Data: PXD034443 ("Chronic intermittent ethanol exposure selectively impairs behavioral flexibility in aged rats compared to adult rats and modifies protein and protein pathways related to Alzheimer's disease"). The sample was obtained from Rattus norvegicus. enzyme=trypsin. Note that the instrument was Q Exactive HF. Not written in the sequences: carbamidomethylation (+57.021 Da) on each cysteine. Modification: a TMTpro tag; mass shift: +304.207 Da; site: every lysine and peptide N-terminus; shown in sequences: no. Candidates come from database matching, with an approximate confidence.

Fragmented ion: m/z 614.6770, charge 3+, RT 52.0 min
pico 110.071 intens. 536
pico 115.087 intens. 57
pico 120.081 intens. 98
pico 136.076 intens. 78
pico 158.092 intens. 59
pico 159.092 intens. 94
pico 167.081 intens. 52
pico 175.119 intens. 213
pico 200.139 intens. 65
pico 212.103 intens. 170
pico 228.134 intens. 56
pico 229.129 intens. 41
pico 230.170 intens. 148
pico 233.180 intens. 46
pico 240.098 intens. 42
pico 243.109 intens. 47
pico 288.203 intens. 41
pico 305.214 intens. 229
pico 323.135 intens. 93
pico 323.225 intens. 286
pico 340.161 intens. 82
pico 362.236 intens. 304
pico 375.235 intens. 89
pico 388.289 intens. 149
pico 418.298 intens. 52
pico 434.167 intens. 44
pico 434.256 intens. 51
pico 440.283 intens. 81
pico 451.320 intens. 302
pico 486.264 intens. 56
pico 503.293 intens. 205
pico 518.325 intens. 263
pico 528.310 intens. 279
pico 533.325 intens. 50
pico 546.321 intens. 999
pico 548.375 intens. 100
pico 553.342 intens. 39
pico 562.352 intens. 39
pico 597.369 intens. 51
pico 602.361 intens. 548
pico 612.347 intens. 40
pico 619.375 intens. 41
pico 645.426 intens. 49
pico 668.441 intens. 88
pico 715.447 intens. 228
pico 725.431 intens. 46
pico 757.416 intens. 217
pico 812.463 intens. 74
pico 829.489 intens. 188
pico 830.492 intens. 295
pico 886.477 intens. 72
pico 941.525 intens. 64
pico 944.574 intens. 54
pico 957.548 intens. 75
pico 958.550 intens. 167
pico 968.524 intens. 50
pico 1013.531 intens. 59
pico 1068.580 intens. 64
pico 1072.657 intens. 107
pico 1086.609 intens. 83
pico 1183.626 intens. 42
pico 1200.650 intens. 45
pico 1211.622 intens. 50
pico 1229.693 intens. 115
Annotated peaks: 175.119 is y1 +R; 288.203 is y2 +L; 375.235 is y3 +S; 503.293 is y4 +Q; 602.361 is y5 +V; 715.447 is y6 +I; 829.489 is y7 +N; 957.548 is y8 +Q; 362.236 is b1 +G; 546.321 is b3 +PS; 757.416 is b5 +PN; 1013.531 is b7 +QQ; 158.092 is y1-NH3; 486.264 is y4-NH3; 812.463 is y7-NH3; 1068.580 is y9-NH3; 528.310 is b3-H2O; 518.325 is a3; 200.139 is internal NI-CO; 212.103 is internal PN; 228.134 is internal NI; 243.109 is internal NQ; 340.161 is internal PNQ; 305.214 is tag ion
Peptide matches:
- GPSPNQQNIVQSLR | 0.99
Chemical formula: C72[13C]7H133N23[15N]2O25 | Monoisotopic mass: 1841.0080 Da | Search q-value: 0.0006 | Protein match: Pleckstrin homology and RhoGEF domain containing G1 (Plekhg1, A0ABK0LJM1) | Protein positions: 1428-1441 | Protein's organism: Rattus norvegicus | Residues whose order the peaks leave open: P2-S3, P4-N5